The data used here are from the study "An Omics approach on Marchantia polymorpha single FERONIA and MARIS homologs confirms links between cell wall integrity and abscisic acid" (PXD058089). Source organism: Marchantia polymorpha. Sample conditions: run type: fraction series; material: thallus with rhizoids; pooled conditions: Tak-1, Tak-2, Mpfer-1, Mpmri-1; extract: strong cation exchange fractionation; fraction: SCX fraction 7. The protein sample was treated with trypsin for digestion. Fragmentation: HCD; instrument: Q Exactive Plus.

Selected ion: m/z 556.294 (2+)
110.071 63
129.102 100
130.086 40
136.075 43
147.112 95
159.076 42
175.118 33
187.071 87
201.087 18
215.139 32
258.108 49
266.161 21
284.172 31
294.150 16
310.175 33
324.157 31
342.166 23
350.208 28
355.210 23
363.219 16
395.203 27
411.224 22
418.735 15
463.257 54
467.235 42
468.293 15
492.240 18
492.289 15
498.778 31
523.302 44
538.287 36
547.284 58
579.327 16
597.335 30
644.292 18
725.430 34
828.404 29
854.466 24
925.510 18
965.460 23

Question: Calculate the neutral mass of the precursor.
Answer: Take the m/z, subtract 1.00728, multiply what remains by 2, and you get 1110.573 Da.

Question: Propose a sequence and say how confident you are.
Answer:
1. DAAEKEIAHK (prob. 99%)

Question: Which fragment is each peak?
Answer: 129.102: y1-H2O; 147.112: y1; 187.071: b2; 110.071: imm(H); 547.284: prec-H2O++; 463.257: y8++; 258.108: b3; 159.076: a2; 130.086: y1-NH3; 725.430: y6; 284.172: y2; 498.778: y9++; 597.335: y5; 828.404: b8; 854.466: y7; 965.460: b9; 355.210: y3; 266.161: y2-H2O; 925.510: y8; 201.087: AE internal; 644.292: b6; 363.219: y6++; 579.327: y5-H2O; 468.293: y4; 418.735: y7-H2O++

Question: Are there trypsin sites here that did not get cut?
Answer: 1 missed: after K5.

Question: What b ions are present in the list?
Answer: b2, b3, b6, b8 and b9.

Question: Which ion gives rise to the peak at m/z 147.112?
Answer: m/z 147.112: y1, the last residue (K), charge 1+.